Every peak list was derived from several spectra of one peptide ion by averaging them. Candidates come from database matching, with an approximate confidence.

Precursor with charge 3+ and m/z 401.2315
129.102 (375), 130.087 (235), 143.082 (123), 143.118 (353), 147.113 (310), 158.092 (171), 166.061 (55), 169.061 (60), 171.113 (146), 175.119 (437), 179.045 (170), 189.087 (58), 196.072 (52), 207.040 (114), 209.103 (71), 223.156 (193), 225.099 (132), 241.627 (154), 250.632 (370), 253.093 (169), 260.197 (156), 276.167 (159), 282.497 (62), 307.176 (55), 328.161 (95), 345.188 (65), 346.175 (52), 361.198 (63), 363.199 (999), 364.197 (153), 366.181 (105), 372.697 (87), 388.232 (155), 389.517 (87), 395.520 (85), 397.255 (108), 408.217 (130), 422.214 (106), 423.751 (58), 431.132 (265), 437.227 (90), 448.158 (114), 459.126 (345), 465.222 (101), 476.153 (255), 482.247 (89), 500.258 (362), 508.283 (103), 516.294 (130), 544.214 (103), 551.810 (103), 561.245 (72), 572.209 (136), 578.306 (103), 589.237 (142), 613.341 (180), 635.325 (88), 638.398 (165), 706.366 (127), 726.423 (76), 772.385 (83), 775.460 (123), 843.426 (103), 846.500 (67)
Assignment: VAANAHLQHIK, probability 99%
PTMs: none
Formula: C53H88N18O14
Calculated mass: 1200.6727 Da
Bonds covered: 8 of 10
Taxon: Escherichia coli
Stretches of unproven order: A3-N4, L7-Q8
Identified fragments:
129.102 375 y1-H2O
130.087 235 y1-NH3
143.082 123 ?
143.118 353 a2
147.113 310 y1
158.092 171 ?
166.061 55 ?
169.061 60 ?
171.113 146 b2
175.119 437 ?
179.045 170 ?
189.087 58 ?
196.072 52 ?
207.040 114 ?
209.103 71 ?
223.156 193 ?
225.099 132 ?
241.627 154 ?
250.632 370 ?
253.093 169 ?
260.197 156 y2
276.167 159 ?
282.497 62 ?
307.176 55 ?
328.161 95 internal AANA
345.188 65 ?
346.175 52 ?
361.198 63 ?
363.199 999 ?
364.197 153 ?
366.181 105 ?
372.697 87 ?
388.232 155 y6++
389.517 87 ?
395.520 85 ?
397.255 108 y3
408.217 130 ?
422.214 106 ?
423.751 58 y7++
431.132 265 ?
437.227 90 ?
448.158 114 ?
459.126 345 ?
465.222 101 ?
476.153 255 ?
482.247 89 ?
500.258 362 ?
508.283 103 y4-NH3
516.294 130 y9++
544.214 103 ?
551.810 103 y10++
561.245 72 ?
572.209 136 ?
578.306 103 ?
589.237 142 ?
613.341 180 ?
635.325 88 ?
638.398 165 y5
706.366 127 ?
726.423 76 ?
772.385 83 ?
775.460 123 y6
843.426 103 ?
846.500 67 y7

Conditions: Derived from Escherichia coli. The peptide ions were fragmented by HCD.